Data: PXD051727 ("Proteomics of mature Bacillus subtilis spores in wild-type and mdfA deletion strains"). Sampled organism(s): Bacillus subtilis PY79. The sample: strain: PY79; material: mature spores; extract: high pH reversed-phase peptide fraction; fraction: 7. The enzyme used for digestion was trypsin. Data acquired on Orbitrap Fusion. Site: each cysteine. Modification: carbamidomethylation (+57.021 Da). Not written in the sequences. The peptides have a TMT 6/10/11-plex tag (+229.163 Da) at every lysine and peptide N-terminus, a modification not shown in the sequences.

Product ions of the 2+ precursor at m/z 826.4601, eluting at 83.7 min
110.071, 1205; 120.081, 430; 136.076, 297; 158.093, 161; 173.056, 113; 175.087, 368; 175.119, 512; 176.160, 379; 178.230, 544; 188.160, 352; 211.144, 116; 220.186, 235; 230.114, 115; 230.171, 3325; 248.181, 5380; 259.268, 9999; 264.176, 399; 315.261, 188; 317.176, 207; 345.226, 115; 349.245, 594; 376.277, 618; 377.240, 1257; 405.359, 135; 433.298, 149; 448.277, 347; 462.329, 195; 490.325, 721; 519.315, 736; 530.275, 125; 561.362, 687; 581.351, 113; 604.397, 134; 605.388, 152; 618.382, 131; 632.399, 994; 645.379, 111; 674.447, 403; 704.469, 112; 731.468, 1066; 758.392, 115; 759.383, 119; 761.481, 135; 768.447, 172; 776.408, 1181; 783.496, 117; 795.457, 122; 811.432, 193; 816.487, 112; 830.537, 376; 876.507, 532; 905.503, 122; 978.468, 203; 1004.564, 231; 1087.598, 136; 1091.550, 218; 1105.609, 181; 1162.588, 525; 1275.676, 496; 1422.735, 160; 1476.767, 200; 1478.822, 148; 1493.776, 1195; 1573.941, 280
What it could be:
1. FLALSDQTW[+15.9949]GLR: 90%
Mods: oxidation on W9
Calculated mass: 1650.8932 Da
Precursor error: +7.5 ppm
Bond coverage: 10 of 11
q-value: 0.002
From protein: DNA-directed RNA polymerase subunit delta (rpoE, P12464)
Protein positions: 68-79
Observed mass: 1650.906 Da
Peak assignments: imm F (120.081); y1-NH3 (158.093); y1 (175.119); tag ion (230.171); y3 (345.226); a1 (349.245); b1 (377.240); a2 (462.329); b2 (490.325); y4-NH3 (530.275); b3 (561.362); b4 (674.447); y6-H2O (758.392); y6-NH3 (759.383); b5 (761.481); y6 (776.408); b6 (876.507); y8 (978.468); b7 (1004.564); b8-H2O (1087.598); y9 (1091.550); b8 (1105.609); y10 (1162.588); y11 (1275.676)